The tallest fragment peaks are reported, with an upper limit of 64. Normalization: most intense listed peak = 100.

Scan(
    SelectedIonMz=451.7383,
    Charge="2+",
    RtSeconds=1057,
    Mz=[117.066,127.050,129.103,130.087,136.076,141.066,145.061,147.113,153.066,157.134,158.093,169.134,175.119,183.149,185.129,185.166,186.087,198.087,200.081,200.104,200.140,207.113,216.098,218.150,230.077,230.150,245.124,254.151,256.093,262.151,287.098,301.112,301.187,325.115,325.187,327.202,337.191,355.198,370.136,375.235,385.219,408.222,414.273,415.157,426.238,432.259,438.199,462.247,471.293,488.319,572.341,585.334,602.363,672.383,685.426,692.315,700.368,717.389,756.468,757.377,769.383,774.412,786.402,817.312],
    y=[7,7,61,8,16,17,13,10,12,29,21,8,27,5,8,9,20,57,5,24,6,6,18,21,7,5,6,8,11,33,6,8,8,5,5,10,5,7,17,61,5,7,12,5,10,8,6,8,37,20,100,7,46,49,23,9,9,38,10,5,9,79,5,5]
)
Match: (cam)-AGDNIISR [highly likely, 85%]
Elemental formula: C36H63N13O14 | Calculated monoisotopic mass: 901.4617 Da | Mass error: +0.3 ppm | Matched intensity: 37% | Backbone bonds with an ion: 7 of 7 | Neutral mass: 901.462 Da | Order taken from the database: none
Fragment annotation: y1 (175.119) | y2 (262.151) | y3 (375.235) | y4 (488.319) | y5 (602.363) | y6 (717.389) | y7 (774.412) | b2 (186.087) | b3 (301.112) | b4 (415.157) | y2-NH3 (245.124) | y4-NH3 (471.293) | y5-NH3 (585.334) | y6-NH3 (700.368) | a2 (158.093) | GDN internal (287.098)

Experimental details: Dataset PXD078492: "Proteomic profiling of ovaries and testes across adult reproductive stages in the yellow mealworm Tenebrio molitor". Sample origin: Tenebrio molitor. Recorded for this sample: material: ovary; time: 1 days post-eclosion. The peptides result from digestion with trypsin. Note that the data were acquired on Q Exactive HF with HCD fragmentation.